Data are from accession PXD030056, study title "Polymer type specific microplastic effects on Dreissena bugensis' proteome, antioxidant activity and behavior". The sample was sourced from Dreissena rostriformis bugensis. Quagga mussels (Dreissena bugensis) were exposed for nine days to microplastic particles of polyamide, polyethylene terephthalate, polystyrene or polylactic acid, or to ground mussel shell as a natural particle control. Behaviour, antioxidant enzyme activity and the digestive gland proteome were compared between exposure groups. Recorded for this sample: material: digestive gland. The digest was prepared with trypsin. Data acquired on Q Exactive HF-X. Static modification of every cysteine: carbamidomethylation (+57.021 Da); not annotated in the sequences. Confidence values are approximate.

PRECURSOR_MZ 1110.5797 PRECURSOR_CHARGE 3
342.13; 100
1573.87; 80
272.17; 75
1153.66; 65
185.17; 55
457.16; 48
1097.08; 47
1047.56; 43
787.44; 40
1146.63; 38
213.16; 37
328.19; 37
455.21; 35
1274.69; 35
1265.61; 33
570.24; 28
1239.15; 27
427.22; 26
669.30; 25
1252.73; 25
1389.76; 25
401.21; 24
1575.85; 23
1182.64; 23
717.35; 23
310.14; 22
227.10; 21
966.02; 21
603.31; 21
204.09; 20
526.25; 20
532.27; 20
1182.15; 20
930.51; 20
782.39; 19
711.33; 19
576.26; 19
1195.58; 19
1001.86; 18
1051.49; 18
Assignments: 272.17 y_2; 401.21 y_3; 1153.66 y_10; 1252.73 y_11; 1389.76 y_12; 1573.87 y_14; 787.44 y_14^2; 930.51 y_17^2; 966.02 y_18^2; 1047.56 y_19^2; 1097.08 y_20^2; 1146.63 y_21^2; 1182.15 y_22^2; 1239.15 y_23^2; 1274.69 y_24^2; 213.16 b_2; 328.19 b_3; 669.30 b_6; 782.39 b_7; 185.17 a_2; 227.10 internal-PQ(deam); 342.13 internal-DPQ(deam); 457.16 internal-DPQ(deam)D; 526.25 internal-PQ(deam)DIA
Possible peptides: {"VLDPQ(deam)DIANAVVYAASQPSHVGLNEILIEPR": "fairly confident"}
Precursor mass error: -3.9 ppm
Share of listed intensity explained: 72%
Backbone bonds with an ion: 17 of 30